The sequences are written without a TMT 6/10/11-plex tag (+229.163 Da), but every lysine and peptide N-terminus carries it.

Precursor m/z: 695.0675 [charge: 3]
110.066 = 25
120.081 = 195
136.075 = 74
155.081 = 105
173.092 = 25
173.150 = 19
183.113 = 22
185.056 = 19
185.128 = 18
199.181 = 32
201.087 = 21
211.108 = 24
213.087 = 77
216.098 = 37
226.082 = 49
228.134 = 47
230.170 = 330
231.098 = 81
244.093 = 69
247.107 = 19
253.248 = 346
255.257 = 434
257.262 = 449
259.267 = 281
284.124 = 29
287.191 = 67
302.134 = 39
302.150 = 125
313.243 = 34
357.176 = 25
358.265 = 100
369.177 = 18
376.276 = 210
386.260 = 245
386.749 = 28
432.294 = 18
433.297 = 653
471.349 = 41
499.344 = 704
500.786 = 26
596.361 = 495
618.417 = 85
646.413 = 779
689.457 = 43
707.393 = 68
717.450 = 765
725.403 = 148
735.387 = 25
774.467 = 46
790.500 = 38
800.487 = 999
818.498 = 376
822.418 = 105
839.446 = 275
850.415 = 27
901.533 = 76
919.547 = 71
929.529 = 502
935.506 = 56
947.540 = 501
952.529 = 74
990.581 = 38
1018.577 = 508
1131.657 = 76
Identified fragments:
| m/z | ion |
|---|---|
| 376.28 | y1 +K |
| 433.30 | y2 +G |
| 596.36 | y3 +Y |
| 725.40 | y4 +E |
| 839.45 | y5 +N |
| 952.53 | y6 +L |
| 287.19 | b1 +G |
| 386.26 | b2 +V |
| 499.34 | b3 +L |
| 646.41 | b4 +F |
| 717.45 | b5 +A |
| 818.50 | b6 +T |
| 947.54 | b7 +E |
| 1018.58 | b8 +A |
| 1131.66 | b9 +L |
| 707.39 | y4-H2O |
| 822.42 | y5-NH3 |
| 935.51 | y6-NH3 |
| 800.49 | b6-H2O |
| 929.53 | b7-H2O |
| 358.27 | a2 |
| 471.35 | a3 |
| 618.42 | a4 |
| 689.46 | a5 |
| 790.50 | a6 |
| 919.55 | a7 |
| 990.58 | a8 |
| 155.08 | internal-AT-H2O |
| 173.09 | internal-AT |
| 185.13 | internal-AL |
| 201.09 | internal-EA |
| 213.09 | internal-TE-H2O |
| 216.10 | internal-NE-CO |
| 226.08 | internal-NE-H2O |
| 228.13 | internal-LN |
| 231.10 | internal-TE |
| 244.09 | internal-NE |
| 284.12 | internal-ATE-H2O |
| 302.13 | internal-ATE |
| 357.18 | internal-LNE |
| 120.08 | F immonium |
| 136.08 | Y immonium |
| 230.17 | whole tag |
Likeliest peptide: GVLFATEALLNEYGK
Confidence: 99%
PTMs: only the fixed ones | Molecular formula: C91[13C]8H157N19[15N]2O27 | Monoisotopic mass: 2082.1767 Da | Backbone bonds with an ion: 14 of 14 | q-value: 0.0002 | Order taken from the database: none

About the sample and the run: Organism: Lathyrus oleraceus subsp. oleraceus. Sample details: material: seed protein isolate. The digesting enzyme was trypsin. Instrument | Q Exactive.